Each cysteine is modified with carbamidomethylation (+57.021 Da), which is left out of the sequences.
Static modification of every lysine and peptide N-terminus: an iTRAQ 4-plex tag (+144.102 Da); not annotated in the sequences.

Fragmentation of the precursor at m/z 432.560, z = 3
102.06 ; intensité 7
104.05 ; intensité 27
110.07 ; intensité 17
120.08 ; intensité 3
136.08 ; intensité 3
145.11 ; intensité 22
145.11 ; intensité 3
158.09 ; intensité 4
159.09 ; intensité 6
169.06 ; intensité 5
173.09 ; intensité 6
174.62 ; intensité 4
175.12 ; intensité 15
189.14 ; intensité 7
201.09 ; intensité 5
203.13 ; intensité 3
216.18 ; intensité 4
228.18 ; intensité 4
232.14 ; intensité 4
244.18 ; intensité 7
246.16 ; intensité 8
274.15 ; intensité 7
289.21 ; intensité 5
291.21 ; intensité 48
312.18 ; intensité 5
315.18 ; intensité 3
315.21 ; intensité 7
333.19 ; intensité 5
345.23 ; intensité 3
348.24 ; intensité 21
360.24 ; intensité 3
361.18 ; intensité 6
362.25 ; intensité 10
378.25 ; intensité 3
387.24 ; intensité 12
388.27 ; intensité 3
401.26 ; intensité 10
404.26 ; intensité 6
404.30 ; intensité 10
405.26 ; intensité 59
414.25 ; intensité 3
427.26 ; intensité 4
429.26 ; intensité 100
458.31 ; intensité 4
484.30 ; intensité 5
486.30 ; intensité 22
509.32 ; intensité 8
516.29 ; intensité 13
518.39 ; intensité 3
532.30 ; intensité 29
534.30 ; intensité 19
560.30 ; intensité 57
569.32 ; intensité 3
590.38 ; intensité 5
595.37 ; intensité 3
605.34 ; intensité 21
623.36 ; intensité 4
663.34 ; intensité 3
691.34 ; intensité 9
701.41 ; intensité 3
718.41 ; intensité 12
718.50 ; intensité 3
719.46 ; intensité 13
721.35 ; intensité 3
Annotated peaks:
mz,ion
291.21,y1 +K
348.24,y2 +G
174.62,y2(2+)
405.26,y3 +G
203.13,y3(2+)
534.30,y4 +E
605.34,y5 +A
244.18,b1 +V
315.21,b2 +A
429.26,b3 +N
560.30,b4 +M
691.34,b5 +M
516.29,y4-H2O
216.18,a1
401.26,a3
532.30,a4
663.34,a5
173.09,internal AE-CO
201.09,internal AE
102.06,Imm-E
104.05,Imm-M
145.11,tag ion
Candidate sequences:
1. VANMMAEGGK (99%)
Theoretical neutral mass: 1294.6617 Da; Intensity explained: 65%; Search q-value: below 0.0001; Source protein: Phospholipase B-like 1 (Plbd1, Q8VCI0); Taxon: Mus musculus; Precursor neutral mass: 1294.658 Da; Order taken from the database: none

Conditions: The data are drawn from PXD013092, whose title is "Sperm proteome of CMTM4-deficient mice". The sample was sourced from Mus musculus. Conditions of this sample: material: sperm; itraq mix: Cmtm4 knockout and wild type. Digestion was done with trypsin. Analysis was carried out on Q Exactive.